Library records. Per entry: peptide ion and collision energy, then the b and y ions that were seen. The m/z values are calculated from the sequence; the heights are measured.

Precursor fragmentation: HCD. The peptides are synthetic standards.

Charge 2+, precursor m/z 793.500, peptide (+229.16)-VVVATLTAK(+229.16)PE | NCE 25
(245.113, 2) = y2
(329.239, 11) = b1
(428.307, 9) = b2
(527.375, 9) = b3
(598.413, 7) = b4
(602.371, 5) = y3
(671.447, 100) = b9^2
(673.408, 4) = y4
(699.460, 4) = b5
(774.456, 8) = y5
(812.544, 6) = b6
(887.540, 3) = y6
(913.592, 3) = b7
(984.629, 1) = b8
(988.588, 5) = y7
(1059.625, 6) = y8
(1158.693, 5) = y9
(1257.762, 6) = y10
(1341.887, 1) = b9

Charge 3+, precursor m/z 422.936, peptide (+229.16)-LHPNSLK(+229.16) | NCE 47
(240.660, 3) = b2^2
(343.254, 100) = b1
(346.208, 1) = b4^2
(376.276, 54) = y1
(480.313, 31) = b2
(489.360, 11) = y2
(576.392, 10) = y3
(690.435, 6) = y4

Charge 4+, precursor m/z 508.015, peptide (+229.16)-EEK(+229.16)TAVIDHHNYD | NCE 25
(134.045, 6) = y1
(297.108, 6) = y2
(343.138, 3) = y5^2
(457.194, 5) = y7^2
(473.784, 11) = b4^2
(509.303, 100) = b5^2
(540.303, 10) = b10^3
(558.837, 40) = b6^2
(578.318, 58) = b11^3
(615.379, 3) = b7^2
(632.672, 12) = b12^3
(672.892, 14) = b8^2
(685.269, 2) = y5
(741.422, 9) = b9^2
(800.296, 10) = y6
(913.380, 4) = y7

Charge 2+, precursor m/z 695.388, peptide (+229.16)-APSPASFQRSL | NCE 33
(219.134, 4) = y2
(301.207, 100) = b1
(375.235, 2) = y3
(398.260, 2) = b2
(453.246, 5) = y8^2
(485.292, 13) = b3
(503.294, 2) = y4
(545.288, 5) = y10^2
(586.325, 25) = b9^2
(629.841, 8) = b10^2
(650.362, 2) = y5
(653.382, 11) = b5
(737.394, 4) = y6
(740.414, 13) = b6
(808.431, 2) = y7
(887.482, 8) = b7
(905.484, 11) = y8
(992.516, 4) = y9
(1015.541, 4) = b8
(1089.569, 77) = y10

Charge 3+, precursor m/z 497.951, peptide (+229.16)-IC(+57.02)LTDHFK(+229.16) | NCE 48
(330.705, 9) = y3^2
(343.254, 89) = b1
(376.276, 100) = y1
(485.255, 3) = b6^2
(503.285, 99) = b2
(523.344, 90) = y2
(616.369, 16) = b3
(660.403, 10) = y3
(717.417, 8) = b4
(775.430, 2) = y4
(832.444, 26) = b5
(876.478, 1) = y5

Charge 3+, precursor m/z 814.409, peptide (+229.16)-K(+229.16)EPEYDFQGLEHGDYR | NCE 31
(175.119, 11) = y1
(294.218, 2) = b1^2
(324.148, 4) = y5^2
(338.182, 100) = y2
(358.739, 26) = b2^2
(407.265, 2) = b3^2
(445.212, 1) = y7^2
(453.209, 1) = y3
(471.787, 20) = b4^2
(473.723, 3) = y8^2
(510.231, 8) = y4
(537.752, 2) = y9^2
(553.318, 9) = b5^2
(587.428, 5) = b1
(610.832, 73) = b6^2
(647.290, 20) = y5
(684.366, 18) = b7^2
(716.471, 9) = b2
(748.395, 24) = b8^2
(776.332, 10) = y6
(776.906, 23) = b9^2
(833.448, 14) = b10^2
(863.379, 4) = y14^2
(889.416, 7) = y7
(897.969, 22) = b11^2
(942.566, 4) = b4
(946.438, 25) = y8
(966.499, 6) = b12^2
(995.010, 3) = b13^2
(1052.523, 71) = b14^2
(1074.496, 9) = y9
(1134.055, 9) = b15^2
(1220.656, 11) = b6
(1221.565, 23) = y10
(1336.592, 5) = y11
(1367.725, 3) = b7
(1495.783, 3) = b8
(1499.655, 5) = y12
(1725.750, 4) = y14
(1794.931, 1) = b11

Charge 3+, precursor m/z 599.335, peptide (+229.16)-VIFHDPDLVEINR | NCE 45
(175.119, 24) = y1
(289.162, 6) = y2
(329.239, 78) = b1
(363.729, 5) = b4^2
(402.246, 16) = y3
(421.242, 14) = b5^2
(442.323, 100) = b2
(527.282, 5) = b7^2
(531.289, 13) = y4
(589.391, 76) = b3
(630.357, 14) = y5
(726.450, 4) = b4
(743.441, 26) = y6
(841.477, 6) = b5
(858.468, 11) = y7
(955.521, 19) = y8

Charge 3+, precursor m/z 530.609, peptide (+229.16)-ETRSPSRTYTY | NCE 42
(182.081, 96) = y1
(283.129, 51) = y2
(308.684, 95) = b3^2
(352.200, 18) = b4^2
(359.213, 100) = b1
(444.243, 28) = b6^2
(460.260, 41) = b2
(522.293, 8) = b7^2
(565.783, 7) = y9^2
(572.817, 4) = b8^2
(616.307, 58) = y10^2
(654.349, 5) = b9^2
(703.341, 11) = y5
(790.373, 16) = y6
(887.426, 86) = y7
(974.458, 55) = y8

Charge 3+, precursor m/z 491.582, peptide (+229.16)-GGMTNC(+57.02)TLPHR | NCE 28
(175.119, 17) = y1
(205.119, 22) = y3^2
(261.661, 3) = y4^2
(312.178, 12) = y2
(344.213, 3) = b2
(392.200, 10) = y6^2
(409.231, 100) = y3
(449.222, 5) = y7^2
(475.254, 25) = b3
(522.315, 27) = y4
(576.301, 22) = b4
(623.362, 31) = y5
(649.813, 3) = b10^2
(690.344, 24) = b5
(783.393, 10) = y6
(850.375, 3) = b6
(897.436, 3) = y7
(951.423, 8) = b7
(1064.507, 3) = b8

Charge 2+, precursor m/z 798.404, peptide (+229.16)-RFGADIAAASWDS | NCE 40
(106.050, 4) = y1
(221.077, 5) = y2
(386.271, 13) = b1
(407.156, 4) = y3
(445.258, 35) = b6^2
(480.777, 100) = b7^2
(516.295, 98) = b8^2
(533.340, 2) = b2
(551.814, 38) = b9^2
(590.361, 2) = b3
(595.330, 11) = b10^2
(661.398, 5) = b4
(745.883, 5) = b12^2
(776.425, 82) = b5
(889.509, 11) = b6
(960.546, 18) = b7
(1031.583, 16) = b8
(1102.621, 7) = b9
(1189.653, 7) = b10

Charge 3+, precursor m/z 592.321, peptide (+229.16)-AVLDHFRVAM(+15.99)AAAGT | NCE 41
(120.066, 61) = y1
(177.087, 30) = y2
(301.207, 38) = b1
(383.226, 20) = b5^2
(400.276, 33) = b2
(456.761, 5) = b6^2
(513.360, 11) = b3
(534.811, 23) = b7^2
(584.345, 15) = b8^2
(619.864, 54) = b9^2
(628.387, 100) = b4
(693.382, 54) = b10^2
(728.900, 20) = b11^2
(764.419, 10) = b12^2
(912.514, 3) = b6

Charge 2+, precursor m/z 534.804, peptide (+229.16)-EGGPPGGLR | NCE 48
(175.119, 51) = y1
(288.203, 3) = y2
(345.224, 3) = y3
(359.213, 17) = b1
(402.246, 3) = y4
(416.234, 15) = b2
(473.256, 100) = b3
(499.299, 7) = y5
(570.308, 13) = b4
(596.352, 11) = y6
(653.373, 5) = y7
(667.361, 1) = b5
(710.394, 28) = y8
(724.383, 11) = b6
(781.404, 18) = b7

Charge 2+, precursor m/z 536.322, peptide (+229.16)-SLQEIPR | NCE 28
(175.119, 40) = y1
(272.172, 50) = y2
(317.202, 20) = b1
(385.256, 90) = y3
(430.286, 10) = b2
(558.345, 20) = b3
(687.387, 100) = b4
(800.472, 50) = b5

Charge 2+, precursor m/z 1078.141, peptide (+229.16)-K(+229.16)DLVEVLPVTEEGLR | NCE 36
(175.119, 48) = y1
(345.224, 52) = y3
(474.267, 38) = y4
(587.428, 35) = b1
(603.310, 6) = y5
(628.405, 45) = b7^2
(676.931, 8) = b8^2
(702.455, 100) = b2
(704.357, 8) = y6
(726.466, 10) = b9^2
(815.539, 31) = b3
(900.479, 52) = y8
(906.032, 4) = b12^2
(914.608, 36) = b4
(934.543, 11) = b13^2
(991.085, 12) = b14^2
(1043.650, 64) = b5
(1112.631, 40) = y10
(1142.719, 58) = b6
(1241.674, 32) = y11
(1255.803, 72) = b7
(1340.742, 20) = y12
(1453.826, 61) = y13
(1568.853, 24) = y14